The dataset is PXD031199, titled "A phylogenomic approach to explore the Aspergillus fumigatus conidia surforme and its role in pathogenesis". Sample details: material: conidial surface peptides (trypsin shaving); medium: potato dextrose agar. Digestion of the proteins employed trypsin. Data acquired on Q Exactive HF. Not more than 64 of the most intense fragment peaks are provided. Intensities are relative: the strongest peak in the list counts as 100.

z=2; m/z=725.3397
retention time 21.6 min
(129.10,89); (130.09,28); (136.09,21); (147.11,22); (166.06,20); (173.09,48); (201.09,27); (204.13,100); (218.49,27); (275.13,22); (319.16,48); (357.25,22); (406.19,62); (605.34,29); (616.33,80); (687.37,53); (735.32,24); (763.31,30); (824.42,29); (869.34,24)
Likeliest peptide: AESNSHHAPLSDGK 99%
Chemical formula: C59H92N20O23; Theoretical neutral mass: 1448.6644 Da; Error: +0.3 ppm; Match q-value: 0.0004; Neutral mass: 1448.665 Da; Residues whose order the peaks leave open: A1-E2, S3-H6, P9-L10
Labelled peaks: 129.10 y(1)-H2O | 130.09 y(1)-NH3 | 147.11 y(1) | 173.09 a(2) | 201.09 b(2) | 204.13 y(2) | 319.16 y(3) | 406.19 y(4) | 616.33 y(6) | 687.37 y(7) | 735.32 a(7) | 763.31 b(7) | 824.42 y(8)